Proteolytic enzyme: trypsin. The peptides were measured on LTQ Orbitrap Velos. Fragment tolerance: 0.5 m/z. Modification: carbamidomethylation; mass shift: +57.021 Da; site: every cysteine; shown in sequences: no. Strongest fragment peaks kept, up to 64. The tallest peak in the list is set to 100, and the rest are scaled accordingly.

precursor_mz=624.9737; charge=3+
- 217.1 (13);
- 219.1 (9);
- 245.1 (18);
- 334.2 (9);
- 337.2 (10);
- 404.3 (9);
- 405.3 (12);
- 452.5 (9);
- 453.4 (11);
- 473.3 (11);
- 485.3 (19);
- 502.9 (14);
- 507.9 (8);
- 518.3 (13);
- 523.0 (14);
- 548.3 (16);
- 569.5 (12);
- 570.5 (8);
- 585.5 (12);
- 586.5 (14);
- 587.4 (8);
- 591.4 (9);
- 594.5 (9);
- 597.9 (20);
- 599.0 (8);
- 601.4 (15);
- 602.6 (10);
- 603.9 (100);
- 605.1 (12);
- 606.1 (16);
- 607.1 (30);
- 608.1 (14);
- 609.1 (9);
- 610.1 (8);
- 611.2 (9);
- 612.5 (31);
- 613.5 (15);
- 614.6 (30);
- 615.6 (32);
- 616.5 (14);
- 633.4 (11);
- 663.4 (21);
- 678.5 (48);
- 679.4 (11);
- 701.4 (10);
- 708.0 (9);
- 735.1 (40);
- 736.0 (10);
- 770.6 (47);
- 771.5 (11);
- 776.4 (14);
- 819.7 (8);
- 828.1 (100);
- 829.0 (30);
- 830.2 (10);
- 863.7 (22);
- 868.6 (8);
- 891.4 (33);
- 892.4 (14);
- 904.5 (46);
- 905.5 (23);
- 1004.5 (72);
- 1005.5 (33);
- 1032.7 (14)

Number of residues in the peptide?
Residues: 17.

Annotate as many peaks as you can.
219.1 b2; 334.2 b3; 405.3 b4; 485.3 b9++; 507.9 y9-H2O++; 518.3 b5; 585.5 y10++; 591.4 b11++; 633.4 b6; 678.5 y12++; 735.1 y13++; 770.6 y14++; 828.1 y15++; 904.5 y8; 905.5 y8 iso1; 1032.7 y9

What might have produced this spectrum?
{"M[+15.9949]ADAIDAHQPDYVVLAK": "99%"}

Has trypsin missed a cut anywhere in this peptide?
No missed cleavages.

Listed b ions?
b2, b3, b4, b5, b6, b9 and b11.

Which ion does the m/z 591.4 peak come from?
The signal at m/z 591.4 is annotated b11++: the first 11 residues (MADAIDAHQPD), charge 2+.